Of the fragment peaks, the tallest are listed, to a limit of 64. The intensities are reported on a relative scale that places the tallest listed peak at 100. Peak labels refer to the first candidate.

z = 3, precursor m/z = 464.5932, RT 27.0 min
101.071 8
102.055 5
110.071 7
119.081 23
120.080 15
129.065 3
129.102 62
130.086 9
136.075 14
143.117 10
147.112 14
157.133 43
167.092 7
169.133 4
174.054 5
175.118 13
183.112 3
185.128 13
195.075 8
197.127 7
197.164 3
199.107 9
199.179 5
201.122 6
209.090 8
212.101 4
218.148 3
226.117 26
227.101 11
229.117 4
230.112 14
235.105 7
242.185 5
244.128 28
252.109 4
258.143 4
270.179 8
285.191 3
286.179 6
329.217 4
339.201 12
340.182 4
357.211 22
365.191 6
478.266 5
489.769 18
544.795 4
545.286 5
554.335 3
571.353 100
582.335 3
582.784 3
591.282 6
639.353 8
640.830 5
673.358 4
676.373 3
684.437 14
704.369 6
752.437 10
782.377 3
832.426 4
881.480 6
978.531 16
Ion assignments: 147.112 [y1], 582.335 [y4], 639.353 [y5], 752.437 [y6], 881.480 [y7], 978.531 [y8], 489.769 [y8++], 185.128 [b2], 129.102 [y1-H2O], 130.086 [y1-NH3], 258.143 [y2-NH3], 544.795 [y9-H2O++], 545.286 [y9-NH3++], 157.133 [a2], 340.182 [internal PEL], 365.191 [internal LGH[Carbamidomethyl]], 591.282 [internal PELGH[Carbamidomethyl]], 704.369 [internal PELGH[Carbamidomethyl]L], 101.071 [Q immonium], 102.055 [E immonium], 110.071 [H immonium]
Best candidate: ALTQPELGH[Carbamidomethyl]LQK
Probability: 0.75
Alternatives: none

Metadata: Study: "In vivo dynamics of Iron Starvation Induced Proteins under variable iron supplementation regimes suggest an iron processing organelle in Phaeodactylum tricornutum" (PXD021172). The sample originates from Phaeodactylum tricornutum. Sample details: material: cells. Digestion of the proteins employed trypsin. Spectrometer: Q Exactive Plus.